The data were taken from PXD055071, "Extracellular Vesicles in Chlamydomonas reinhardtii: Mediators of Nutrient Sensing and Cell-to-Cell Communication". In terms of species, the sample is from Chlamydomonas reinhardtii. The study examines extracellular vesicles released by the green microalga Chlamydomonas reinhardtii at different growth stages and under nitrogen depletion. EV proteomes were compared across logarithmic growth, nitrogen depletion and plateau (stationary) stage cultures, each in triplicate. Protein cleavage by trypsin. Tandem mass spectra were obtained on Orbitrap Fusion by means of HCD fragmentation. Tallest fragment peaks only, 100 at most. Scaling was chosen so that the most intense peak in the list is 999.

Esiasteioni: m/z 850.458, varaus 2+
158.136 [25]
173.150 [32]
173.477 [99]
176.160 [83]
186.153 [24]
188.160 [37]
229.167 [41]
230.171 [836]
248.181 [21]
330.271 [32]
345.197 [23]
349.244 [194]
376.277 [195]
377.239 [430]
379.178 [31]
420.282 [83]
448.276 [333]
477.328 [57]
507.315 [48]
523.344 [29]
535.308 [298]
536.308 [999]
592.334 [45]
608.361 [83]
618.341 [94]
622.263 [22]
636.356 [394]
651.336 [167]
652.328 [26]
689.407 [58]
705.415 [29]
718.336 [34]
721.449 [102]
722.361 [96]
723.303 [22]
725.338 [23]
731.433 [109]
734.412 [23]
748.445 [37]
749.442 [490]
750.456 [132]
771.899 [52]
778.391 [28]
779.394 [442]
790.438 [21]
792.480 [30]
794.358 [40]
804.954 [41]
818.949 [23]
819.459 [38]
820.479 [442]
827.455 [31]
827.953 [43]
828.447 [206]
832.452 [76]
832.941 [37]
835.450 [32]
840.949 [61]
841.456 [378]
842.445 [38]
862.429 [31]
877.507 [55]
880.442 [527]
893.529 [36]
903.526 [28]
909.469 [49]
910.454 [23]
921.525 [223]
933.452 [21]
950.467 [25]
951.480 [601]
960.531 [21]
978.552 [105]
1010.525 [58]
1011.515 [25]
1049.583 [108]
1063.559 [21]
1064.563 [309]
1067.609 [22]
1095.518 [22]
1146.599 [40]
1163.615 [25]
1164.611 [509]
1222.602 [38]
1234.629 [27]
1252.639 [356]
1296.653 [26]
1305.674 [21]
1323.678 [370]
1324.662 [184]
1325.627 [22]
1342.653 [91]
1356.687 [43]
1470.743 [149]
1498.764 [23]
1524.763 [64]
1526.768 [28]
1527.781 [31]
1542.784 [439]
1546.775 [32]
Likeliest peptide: (+229.16)-FASTLATGADC(+57.02)K(+229.16)
Posterior probability: 0.99
PTMs: a TMT 6/10/11-plex tag on the N-terminus, carbamidomethylation on C11 and a TMT 6/10/11-plex tag on K12 | Formula: C68[13C]8H124N16[15N]2O23S | Matched intensity: 74% | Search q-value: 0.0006 | Residues the ladder does not order: none
Annotation:
230.171 intact tag
349.244 a1
376.277 y1
377.239 b1
420.282 a2
448.276 b2
507.315 a3
535.308 b3
536.308 y2
608.361 a4
618.341 b4-H2O
636.356 b4
651.336 y3
721.449 a5
731.433 b5-H2O
749.442 b5
779.394 y5
792.480 a6
820.479 b6
841.456 p-H2O(2+)
862.429 y6-H2O
880.442 y6
893.529 a7
921.525 b7
951.480 y7
960.531 b8-H2O
978.552 b8
1049.583 b9
1064.563 y8
1146.599 b10-H2O
1164.611 b10
1234.629 y10-H2O
1252.639 y10
1305.674 y11-H2O
1323.678 y11